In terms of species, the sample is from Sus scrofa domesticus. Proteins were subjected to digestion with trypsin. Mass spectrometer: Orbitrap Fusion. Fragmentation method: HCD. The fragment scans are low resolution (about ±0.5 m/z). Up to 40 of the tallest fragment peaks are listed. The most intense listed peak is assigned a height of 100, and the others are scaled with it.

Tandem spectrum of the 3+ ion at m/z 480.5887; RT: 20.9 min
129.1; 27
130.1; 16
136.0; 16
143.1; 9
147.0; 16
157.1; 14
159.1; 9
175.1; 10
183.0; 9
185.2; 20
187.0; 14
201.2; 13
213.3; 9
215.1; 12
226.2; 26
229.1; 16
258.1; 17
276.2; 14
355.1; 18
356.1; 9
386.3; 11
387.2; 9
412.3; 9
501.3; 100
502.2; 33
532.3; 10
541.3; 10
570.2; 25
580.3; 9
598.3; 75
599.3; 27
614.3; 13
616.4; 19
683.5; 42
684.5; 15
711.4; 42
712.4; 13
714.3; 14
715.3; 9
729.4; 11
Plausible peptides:
1) RPGTEGLLDPQEK	99%
Modified residues: none; Theoretical neutral mass: 1438.7416 Da; Precursor error: +1.8 ppm; Bonds covered: 8 of 12; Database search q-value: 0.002; Neutral mass: 1438.744 Da; Stretches of unproven order: R1-T4, P10-Q11
Peak assignments:
| m/z | ion |
|---|---|
| 129.1 | y1-H2O+ or a1+ |
| 147.0 | y1+ |
| 226.2 | a2+ |
| 258.1 | y2-H2O+ |
| 276.2 | y2+ |
| 386.3 | y3-H2O+ |
| 412.3 | b4+ |
| 501.3 | y4+ |
| 502.2 | y4+ iso1 |
| 541.3 | b5+ |
| 580.3 | b6-H2O+ |
| 598.3 | b6+ |
| 616.4 | y5+ |
| 711.4 | b7+ |
| 712.4 | b7+ iso1 |
| 729.4 | y6+ |